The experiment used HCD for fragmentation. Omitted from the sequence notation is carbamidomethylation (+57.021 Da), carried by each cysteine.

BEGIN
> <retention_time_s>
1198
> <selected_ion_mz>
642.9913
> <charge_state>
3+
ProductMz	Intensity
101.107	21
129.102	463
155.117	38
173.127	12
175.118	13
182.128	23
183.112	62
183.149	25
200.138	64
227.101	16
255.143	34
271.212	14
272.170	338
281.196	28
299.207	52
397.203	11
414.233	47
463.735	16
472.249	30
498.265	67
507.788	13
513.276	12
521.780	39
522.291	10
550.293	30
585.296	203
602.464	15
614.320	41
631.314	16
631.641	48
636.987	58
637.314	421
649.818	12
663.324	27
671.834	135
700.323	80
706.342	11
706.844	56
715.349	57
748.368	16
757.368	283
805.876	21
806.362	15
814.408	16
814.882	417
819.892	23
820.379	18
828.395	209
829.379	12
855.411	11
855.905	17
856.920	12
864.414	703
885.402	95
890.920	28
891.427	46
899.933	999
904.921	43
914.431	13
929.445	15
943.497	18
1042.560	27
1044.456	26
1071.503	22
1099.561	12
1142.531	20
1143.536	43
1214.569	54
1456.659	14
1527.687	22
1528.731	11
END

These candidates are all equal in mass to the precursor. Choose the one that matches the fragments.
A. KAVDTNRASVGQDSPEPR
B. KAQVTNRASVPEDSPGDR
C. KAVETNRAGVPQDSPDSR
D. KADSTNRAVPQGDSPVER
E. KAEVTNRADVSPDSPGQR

KAVDTNRASVGQDSPEPR, labeled A. Ion types: b and y; matched: 25 for A, 5 for B, 6 for C, 6 for D and 4 for E.

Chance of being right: 99%
Peak labels: 101.107 [a1]; 175.118 [y1]; 182.128 [b2-18]; 183.112 [b2-17]; 200.138 [b2]; 227.101 [int PE]; 255.143 [y2-17]; 271.212 [a3]; 272.170 [y2]; 281.196 [b3-18]; 299.207 [b3]; 397.203 [b4-17]; 414.233 [b4]; 463.735 [b9-17^2+]; 472.249 [b9^2+]; 498.265 [y4]; 521.780 [b10^2+]; 550.293 [b11^2+]; 585.296 [y5]; 614.320 [b12^2+]; 636.987 [p-18^3+]; 637.314 [p-17^3+]; 649.818 [y12^2+]; 663.324 [b13-17^2+]; 671.834 [b13^2+]; 700.323 [y6]; 706.342 [b14-18^2+]; 706.844 [y13^2+]; 715.349 [b14^2+]; 748.368 [y14-18^2+]; 757.368 [y14^2+]; 805.876 [y15-18^2+]; 806.362 [y15-17^2+]; 814.882 [y15^2+]; 819.892 [b16-17^2+]; 855.411 [y16-18^2+]; 855.905 [y16-17^2+]; 864.414 [y16^2+]; 885.402 [y8]; 890.920 [y17-18^2+]; 891.427 [y17-17^2+]; 899.933 [y17^2+]; 943.497 [b9]; 1042.560 [b10]; 1071.503 [y10]; 1142.531 [y11]